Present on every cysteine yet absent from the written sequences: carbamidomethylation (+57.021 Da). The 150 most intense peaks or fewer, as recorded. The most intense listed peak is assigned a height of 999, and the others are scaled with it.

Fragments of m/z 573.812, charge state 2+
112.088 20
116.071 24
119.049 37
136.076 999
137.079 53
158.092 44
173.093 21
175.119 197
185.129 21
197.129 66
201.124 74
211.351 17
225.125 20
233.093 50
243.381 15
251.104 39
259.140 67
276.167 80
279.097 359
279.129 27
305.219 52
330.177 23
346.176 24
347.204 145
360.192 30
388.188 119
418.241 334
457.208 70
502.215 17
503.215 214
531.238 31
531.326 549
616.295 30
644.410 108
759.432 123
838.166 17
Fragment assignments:
175.119,y1 +R
276.167,y2 +T
347.204,y3 +A
418.241,y4 +A
531.326,y5 +L
644.410,y6 +I
759.432,y7 +D
225.125,b2 +[Gln->pyro-Glu]-QL
388.188,b3 +Y
503.215,b4 +D
616.295,b5 +I
158.092,y1-NH3
259.140,y2-NH3
330.177,y3-NH3
197.129,a2
360.192,a3
173.093,internal AT
185.129,internal LA
251.104,internal YD-CO
279.097,internal YD
112.088,Imm-R-NH3
136.076,Imm-Y
137.079,Imm-Y isotope
Proposed sequence: [Gln->pyro-Glu]-QLYDILAATR
How sure: confident, 99%
PTMs: cyclisation to pyroglutamate on the N-terminus
Calculated monoisotopic mass: 1145.6081 Da
Share of listed intensity explained: 89%
Backbone bonds with an ion: 8 of 9
Neutral mass: 1145.609 Da

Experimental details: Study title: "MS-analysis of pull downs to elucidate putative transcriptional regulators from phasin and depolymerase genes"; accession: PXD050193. Species of origin: Cupriavidus necator H16. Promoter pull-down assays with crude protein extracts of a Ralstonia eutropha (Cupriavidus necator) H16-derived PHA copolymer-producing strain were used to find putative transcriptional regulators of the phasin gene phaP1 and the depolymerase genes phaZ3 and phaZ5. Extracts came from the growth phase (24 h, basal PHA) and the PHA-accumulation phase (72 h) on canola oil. Conditions of this sample: strain: Re2058/pCB113 (derived from H16); material: promoter pull-down eluate from crude protein extract; medium: mineral salts medium with canola oil and urea; treatment: promoter DNA pull-down. The enzyme used for digestion was trypsin. The experiment used Q Exactive HF as its mass spectrometer. The software merged each recognised isotope cluster into one peak at charge 1.